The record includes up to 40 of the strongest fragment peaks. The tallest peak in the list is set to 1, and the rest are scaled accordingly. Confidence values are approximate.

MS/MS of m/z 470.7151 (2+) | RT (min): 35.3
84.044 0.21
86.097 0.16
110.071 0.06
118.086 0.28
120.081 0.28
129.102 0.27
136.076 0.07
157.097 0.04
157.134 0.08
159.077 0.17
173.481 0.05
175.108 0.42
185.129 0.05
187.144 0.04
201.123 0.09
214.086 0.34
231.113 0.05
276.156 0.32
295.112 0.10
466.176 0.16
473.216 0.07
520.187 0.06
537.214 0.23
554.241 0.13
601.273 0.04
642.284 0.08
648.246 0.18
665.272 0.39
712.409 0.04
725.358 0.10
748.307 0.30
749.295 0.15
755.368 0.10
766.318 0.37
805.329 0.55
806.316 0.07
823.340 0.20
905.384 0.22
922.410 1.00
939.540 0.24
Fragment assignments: 118.086 y1, 175.108 y2, 276.156 y3, 295.112 b2, 466.176 b4, 537.214 b5, 665.272 b6, 766.318 b7, 823.340 b8, 157.097 y2-H2O, 231.113 b2-CH4SO, 473.216 b5-CH4SO, 520.187 b5-NH3, 601.273 b6-CH4SO, 648.246 b6-NH3, 748.307 b7-H2O, 749.295 b7-NH3, 805.329 b8-H2O, 806.316 b8-NH3, 159.077 internal TG, 84.044 imm. Q-NH3, 120.081 imm. F
First choice: FM[+15.9949]GNAQTGV
Assignment confidence: almost certain, 99%
Alternatives: none found
Modifications: oxidation on M2; Formula: C39H61N11O14S; Calculated mass: 939.4120 Da; Precursor error: +3.9 ppm; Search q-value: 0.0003; Protein match: Stromal membrane-associated protein 1 (SMAP1, Q8IYB5); Organism: Homo sapiens

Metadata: Species: Homo sapiens. Recorded for this sample: run type: fraction series; strain: SK-N-MC expressing HLA-A*02:01; material: cells; health: Ewing sarcoma; treatment: untreated; extract: HLA class I peptides (bb7.2 immunoprecipitation); fraction: 3. Proteolytic digestion was not part of the sample preparation. Tandem mass spectra were obtained on Orbitrap Fusion.